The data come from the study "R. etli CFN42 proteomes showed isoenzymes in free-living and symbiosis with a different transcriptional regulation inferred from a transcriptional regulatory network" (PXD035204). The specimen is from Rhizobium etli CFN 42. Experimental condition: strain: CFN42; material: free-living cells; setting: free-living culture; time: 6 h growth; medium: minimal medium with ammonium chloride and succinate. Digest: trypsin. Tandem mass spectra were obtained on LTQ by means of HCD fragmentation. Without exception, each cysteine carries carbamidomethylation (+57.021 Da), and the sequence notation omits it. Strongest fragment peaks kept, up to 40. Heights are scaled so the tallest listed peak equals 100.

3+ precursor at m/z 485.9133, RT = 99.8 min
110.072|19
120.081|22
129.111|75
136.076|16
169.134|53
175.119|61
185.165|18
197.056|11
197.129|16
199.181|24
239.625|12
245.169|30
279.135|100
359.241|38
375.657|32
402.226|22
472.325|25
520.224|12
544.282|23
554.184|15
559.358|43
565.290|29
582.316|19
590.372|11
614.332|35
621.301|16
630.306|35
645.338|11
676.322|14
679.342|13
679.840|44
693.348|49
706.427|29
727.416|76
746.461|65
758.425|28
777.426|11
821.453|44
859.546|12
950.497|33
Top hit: PVGDHEDFSLALR - 0.99
Mods: none; Formula: C64H98N18O21; Calculated monoisotopic mass: 1454.7154 Da; Mass error: +1.8 ppm; Share of listed intensity explained: 45%; Cleavages seen: 10 of 12; From protein: Cation pump membrane (Nitrogen fixation)protein (fixHf, Q2JYE5); Species: Rhizobium etli; Neutral mass: 1454.718 Da
Interpreted peaks: y1 175.119, a2 169.134, y7 821.453, y12^2+ 679.840, y5 559.358, y3 359.241, y11^2+ 630.306, y8 950.497, b7^2+ 375.657, y6 706.427, y4 472.325, y9^2+ 544.282, immonium F 120.081, y7-H2O^2+ 402.226, immonium H 110.072, b2 197.129, y11-H2O^2+ 621.301